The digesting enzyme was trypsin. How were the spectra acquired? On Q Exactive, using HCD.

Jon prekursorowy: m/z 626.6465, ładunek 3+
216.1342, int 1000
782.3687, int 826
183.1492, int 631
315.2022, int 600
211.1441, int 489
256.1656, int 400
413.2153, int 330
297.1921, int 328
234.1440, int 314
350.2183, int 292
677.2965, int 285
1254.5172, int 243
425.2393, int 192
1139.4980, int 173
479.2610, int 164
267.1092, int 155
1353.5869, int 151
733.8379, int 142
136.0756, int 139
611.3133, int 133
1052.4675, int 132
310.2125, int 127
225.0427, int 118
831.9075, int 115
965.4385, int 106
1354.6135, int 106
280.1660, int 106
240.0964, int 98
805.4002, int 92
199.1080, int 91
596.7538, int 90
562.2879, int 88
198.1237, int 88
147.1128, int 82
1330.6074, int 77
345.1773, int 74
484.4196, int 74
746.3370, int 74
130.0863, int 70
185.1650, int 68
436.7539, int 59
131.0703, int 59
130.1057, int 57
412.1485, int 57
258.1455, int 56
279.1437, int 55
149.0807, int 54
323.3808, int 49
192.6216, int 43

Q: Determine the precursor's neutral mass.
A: It is 1876.918 Da, since (m/z − 1.00728) × 3 gives that value.

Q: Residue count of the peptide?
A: Number of residues: 17.

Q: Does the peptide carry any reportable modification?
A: Yep: carbamidomethylation on C10.

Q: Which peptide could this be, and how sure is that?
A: SKVPLVDSSC(+57.02)KDQAESK
Estimated confidence: confident, 99%

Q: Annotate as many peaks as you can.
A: b2 = 216.1342; y14++ = 782.3687; internal PL-CO = 183.1492; b3 = 315.2022; internal PL = 211.1441; b3-H2O = 297.1921; y2 = 234.1440; y12++ = 677.2965; y11 = 1254.5172; internal PLVD = 425.2393; y10 = 1139.4980; y12 = 1353.5869; y13++ = 733.8379; y9 = 1052.4675; internal VPL = 310.2125; y15++ = 831.9075; y8 = 965.4385; y7 = 805.4002; b2-NH3 = 199.1080; y5 = 562.2879; b2-H2O = 198.1237; y1 = 147.1128; y3-H2O = 345.1773; y1-NH3 = 130.0863

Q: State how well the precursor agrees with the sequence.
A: -1.3 ppm, based on a calculated m/z of 626.6473.

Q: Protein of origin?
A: Melanoma-associated antigen B4 (Mageb4, A2A9R3), residues 395 to 411.

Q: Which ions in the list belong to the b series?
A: b2 and b3.